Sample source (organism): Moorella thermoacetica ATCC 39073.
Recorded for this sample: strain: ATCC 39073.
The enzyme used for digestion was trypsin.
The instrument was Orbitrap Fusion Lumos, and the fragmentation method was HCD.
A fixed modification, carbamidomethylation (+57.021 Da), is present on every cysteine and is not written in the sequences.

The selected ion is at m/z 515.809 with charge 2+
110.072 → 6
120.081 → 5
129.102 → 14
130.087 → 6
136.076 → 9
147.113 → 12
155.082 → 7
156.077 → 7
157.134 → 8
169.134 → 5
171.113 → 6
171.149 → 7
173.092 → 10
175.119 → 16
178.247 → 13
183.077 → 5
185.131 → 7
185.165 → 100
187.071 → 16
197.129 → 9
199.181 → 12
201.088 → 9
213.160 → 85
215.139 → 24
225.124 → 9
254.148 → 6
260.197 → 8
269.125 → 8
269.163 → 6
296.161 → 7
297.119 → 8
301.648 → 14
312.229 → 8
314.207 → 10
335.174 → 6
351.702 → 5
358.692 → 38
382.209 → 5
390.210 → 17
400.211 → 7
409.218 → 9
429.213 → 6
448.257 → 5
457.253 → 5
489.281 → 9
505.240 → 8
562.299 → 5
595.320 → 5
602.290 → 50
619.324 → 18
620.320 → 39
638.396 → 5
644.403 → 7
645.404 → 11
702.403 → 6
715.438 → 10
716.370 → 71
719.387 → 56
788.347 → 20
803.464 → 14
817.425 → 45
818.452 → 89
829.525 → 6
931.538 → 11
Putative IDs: {"VLVVMNTVR": 0.99}
Elemental formula: C45H83N13O12S
Monoisotopic mass: 1029.6005 Da
Backbone bonds with an ion: 6 of 8
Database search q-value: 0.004
Measured neutral mass: 1029.603 Da
Order taken from the database: N6-V8
Identified fragments: 175.119 y1, 489.281 y4, 620.320 y5, 719.387 y6, 818.452 y7, 931.538 y8, 213.160 b2, 312.229 b3, 185.165 a2